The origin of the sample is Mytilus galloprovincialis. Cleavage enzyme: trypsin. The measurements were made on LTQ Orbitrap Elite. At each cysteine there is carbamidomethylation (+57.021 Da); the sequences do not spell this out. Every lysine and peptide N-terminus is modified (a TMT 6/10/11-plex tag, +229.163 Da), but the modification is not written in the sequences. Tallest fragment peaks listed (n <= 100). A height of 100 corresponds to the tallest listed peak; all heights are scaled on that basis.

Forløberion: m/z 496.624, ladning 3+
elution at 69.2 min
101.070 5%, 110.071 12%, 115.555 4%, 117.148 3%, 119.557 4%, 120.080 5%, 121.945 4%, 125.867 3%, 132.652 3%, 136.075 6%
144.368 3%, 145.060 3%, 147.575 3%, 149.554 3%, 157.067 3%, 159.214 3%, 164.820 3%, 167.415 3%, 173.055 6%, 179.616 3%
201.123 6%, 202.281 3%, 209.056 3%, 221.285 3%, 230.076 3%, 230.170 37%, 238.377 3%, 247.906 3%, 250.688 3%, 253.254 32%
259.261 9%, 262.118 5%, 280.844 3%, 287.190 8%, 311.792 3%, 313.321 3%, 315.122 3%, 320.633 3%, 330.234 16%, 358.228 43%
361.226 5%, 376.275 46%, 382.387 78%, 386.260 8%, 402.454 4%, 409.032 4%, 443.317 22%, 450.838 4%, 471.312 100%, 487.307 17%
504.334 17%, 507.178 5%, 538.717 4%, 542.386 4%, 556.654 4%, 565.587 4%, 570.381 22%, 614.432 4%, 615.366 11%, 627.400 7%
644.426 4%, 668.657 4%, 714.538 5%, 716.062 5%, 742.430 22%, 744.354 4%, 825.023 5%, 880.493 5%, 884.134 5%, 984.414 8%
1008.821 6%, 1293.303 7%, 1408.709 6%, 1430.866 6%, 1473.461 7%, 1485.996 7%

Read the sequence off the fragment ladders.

Precursor at m/z 496.624 and 3+, hence neutral mass 1486.850 Da.

The b ladder begins at 1.007 (a proton) and is read from the N-terminus:
b1 287.190: +286.183 = G with the terminal +229.16
b2 358.228: +71.038 = A
b3 471.312: +113.084 = L/I
b4 570.381: +99.069 = V
b5 627.400: +57.019 = G
b6 742.430: +115.030 = D
Last b ion to whole peptide (MH+, less water): 727.42 = a gap, not read here

That gives GALVGD[727.42]; these steps do not settle the rest. Leu and Ile weigh the same, so both are written L.

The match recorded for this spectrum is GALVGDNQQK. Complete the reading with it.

727.42 = NQQK(tmt) (calculated 727.418)
Calculated mass 1486.851 Da; observed 1486.850 Da.

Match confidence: confident
Peaks accounted for:
101.070	immonium Q
145.060	int. GD-CO
173.055	int. GD
230.076	int. DN
230.170	intact tag
287.190	b1
330.234	a2
358.228	b2
376.275	y1
443.317	a3
471.312	b3
487.307	y2-NH3
504.334	y2
542.386	a4
570.381	b4
615.366	y3-NH3
627.400	b5
742.430	b6